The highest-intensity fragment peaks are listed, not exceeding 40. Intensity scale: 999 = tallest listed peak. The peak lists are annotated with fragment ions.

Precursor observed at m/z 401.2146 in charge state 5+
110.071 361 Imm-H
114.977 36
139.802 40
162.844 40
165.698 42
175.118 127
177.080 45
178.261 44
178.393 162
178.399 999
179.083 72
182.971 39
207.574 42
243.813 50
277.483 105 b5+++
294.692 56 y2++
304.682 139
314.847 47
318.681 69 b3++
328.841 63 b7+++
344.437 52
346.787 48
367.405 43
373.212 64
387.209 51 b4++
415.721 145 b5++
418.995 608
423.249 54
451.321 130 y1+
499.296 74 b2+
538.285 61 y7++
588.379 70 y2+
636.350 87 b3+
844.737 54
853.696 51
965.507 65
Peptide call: [TMTpro]-HGHHGPGAQC[Carbamidomethyl]AHK[TMTpro], 0.99
Modified residues: a TMTpro tag on the N-terminus, carbamidomethylation on C10 and a TMTpro tag on K13
Monoisotopic mass: 2001.0361 Da
Error: +0.3 ppm
Share of listed intensity explained: 30%
Species: Homo sapiens
Neutral mass: 2001.037 Da

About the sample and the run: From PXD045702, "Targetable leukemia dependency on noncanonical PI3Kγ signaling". Sampled organism(s): Homo sapiens. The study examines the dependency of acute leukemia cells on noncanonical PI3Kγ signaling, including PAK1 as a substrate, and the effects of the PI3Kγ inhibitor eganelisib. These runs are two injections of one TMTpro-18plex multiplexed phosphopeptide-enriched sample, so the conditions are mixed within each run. Sample details: extract: phosphopeptide enrichment (Fe-NTA). Protease for the digest: trypsin. Mass spectrometer: Orbitrap Fusion Lumos. Fragmentation method: HCD.